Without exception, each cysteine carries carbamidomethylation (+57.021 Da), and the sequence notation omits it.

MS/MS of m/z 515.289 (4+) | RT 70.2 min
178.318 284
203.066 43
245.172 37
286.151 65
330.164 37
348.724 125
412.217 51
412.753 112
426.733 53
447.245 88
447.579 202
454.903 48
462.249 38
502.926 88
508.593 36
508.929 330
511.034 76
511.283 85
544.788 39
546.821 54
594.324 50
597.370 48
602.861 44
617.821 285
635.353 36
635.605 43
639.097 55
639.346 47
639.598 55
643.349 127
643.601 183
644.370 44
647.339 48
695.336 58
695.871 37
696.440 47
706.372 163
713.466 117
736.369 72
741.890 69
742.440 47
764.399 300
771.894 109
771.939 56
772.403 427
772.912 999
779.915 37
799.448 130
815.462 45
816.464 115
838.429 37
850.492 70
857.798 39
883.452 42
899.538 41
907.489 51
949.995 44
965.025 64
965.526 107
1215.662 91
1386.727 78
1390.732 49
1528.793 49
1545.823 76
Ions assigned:
* 348.724 = b6^2+
* 412.217 = y11^3+
* 412.753 = b7^2+
* 454.903 = y12^3+
* 462.249 = z4
* 511.034 = prec-NH3^4+
* 511.283 = prec-NH3^4+ 13C
* 597.370 = b5
* 617.821 = y11^2+
* 696.440 = b6
* 713.466 = c6
* 779.915 = z14^2+
* 799.448 = c14^2+
* 965.025 = c17^2+
* 965.526 = c17^2+ 13C
Proposed peptides:
- RVLDIVQPTDKTVDALM(+15.99)K	85%
PTMs: oxidation on M17 | Theoretical neutral mass: 2057.1191 Da | Bond coverage: 6 of 17 | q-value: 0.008 | Observed mass: 2057.127 Da | Order taken from the database: R1-D4, P8-D14, A15-M17

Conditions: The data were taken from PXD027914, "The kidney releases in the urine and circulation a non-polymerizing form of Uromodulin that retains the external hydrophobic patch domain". Sample conditions: organism: Homo sapiens; method: Orbitrap Fusion Lumos, trypsin digest, EThcD. The enzyme used for digestion was trypsin. Note that fragmentation was by EThcD.